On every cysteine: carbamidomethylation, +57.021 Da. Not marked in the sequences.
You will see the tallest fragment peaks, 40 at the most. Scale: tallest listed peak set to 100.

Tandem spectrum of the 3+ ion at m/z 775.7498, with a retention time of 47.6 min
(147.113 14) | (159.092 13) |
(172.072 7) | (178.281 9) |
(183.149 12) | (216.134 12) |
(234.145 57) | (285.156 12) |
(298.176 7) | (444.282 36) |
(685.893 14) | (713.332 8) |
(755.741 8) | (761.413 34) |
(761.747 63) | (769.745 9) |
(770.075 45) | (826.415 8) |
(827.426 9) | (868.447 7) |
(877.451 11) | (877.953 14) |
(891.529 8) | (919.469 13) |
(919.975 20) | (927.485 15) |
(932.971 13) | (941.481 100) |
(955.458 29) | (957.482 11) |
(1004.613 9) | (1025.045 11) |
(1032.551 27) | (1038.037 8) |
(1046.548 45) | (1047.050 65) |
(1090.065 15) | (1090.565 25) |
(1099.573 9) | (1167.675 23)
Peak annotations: 147.113 [y1 +K], 234.145 [y2 +S], 444.282 [y4 +PI], 685.893 [y11 2+], 172.072 [b1 +(carb)-Q], 713.332 [b6], 826.415 [b7 +L], 955.458 [b8 +E], 877.451 [b14 2+], 941.481 [b15 2+ +Q], 1046.548 [b17 2+ +PI], 1090.065 [b18 2+ +S], 216.134 [y2-H2O], 1167.675 [y10-NH3], 868.447 [b14-H2O 2+], 932.971 [b15-NH3 2+], 1038.037 [b17-NH3 2+], 769.745 [precursor-H2O 3+], 770.075 [precursor-NH3 3+], 298.176 [internal PIS], 159.092 [imm. W], 877.953 [b14 2+ 13C], 1047.050 [b17 2+ 13C], 1090.565 [b18 2+ 13C]
Sequences that fit:
1. (carb)-QGRQEALEWLIRETQPISK | 30%
Neutral mass: 2324.228 Da

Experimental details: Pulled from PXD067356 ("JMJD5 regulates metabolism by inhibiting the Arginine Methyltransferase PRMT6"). Species in the dataset: Homo sapiens and Mus musculus. Enzyme: trypsin. Peptides were fragmented with HCD and the spectra were recorded on Orbitrap Fusion Lumos.